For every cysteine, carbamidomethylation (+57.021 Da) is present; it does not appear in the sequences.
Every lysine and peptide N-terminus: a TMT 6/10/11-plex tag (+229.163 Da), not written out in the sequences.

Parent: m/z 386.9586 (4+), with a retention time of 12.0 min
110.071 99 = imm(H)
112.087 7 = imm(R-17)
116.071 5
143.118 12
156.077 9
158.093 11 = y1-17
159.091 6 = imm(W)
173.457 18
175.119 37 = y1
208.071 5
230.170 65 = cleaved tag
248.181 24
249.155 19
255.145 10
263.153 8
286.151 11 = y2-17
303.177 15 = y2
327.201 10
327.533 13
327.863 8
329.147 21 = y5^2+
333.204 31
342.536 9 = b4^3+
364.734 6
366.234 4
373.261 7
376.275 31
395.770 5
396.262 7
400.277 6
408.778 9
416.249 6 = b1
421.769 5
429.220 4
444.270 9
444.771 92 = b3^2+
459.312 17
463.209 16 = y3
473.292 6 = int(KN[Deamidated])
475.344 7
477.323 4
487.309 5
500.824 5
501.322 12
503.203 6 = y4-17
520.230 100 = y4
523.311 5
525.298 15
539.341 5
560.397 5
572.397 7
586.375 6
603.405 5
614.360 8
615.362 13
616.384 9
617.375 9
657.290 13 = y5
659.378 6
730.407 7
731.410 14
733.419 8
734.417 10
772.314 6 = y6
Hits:
1. WKN[Deamidated]HGCQR (confidence 0.99)
Chemical formula: C61[13C]8H107N19[15N]2O17S; Mass error: -2.0 ppm; Intensity explained: 54%; Cleavages seen: 7 of 7; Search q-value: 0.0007; Source protein: Protein-glutamine gamma-glutamyltransferase 2 (TGM2, P21980); Location: 264-271; Precursor neutral mass: 1543.805 Da

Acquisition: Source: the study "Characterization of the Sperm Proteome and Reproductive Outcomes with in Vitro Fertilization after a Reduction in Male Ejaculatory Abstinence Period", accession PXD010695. Taxon: Homo sapiens. Conditions of this sample: material: sperm from semen; clinical group: normal. Cleavage enzyme: trypsin. The peptide ions were fragmented by HCD; the mass spectrometer was Orbitrap Fusion.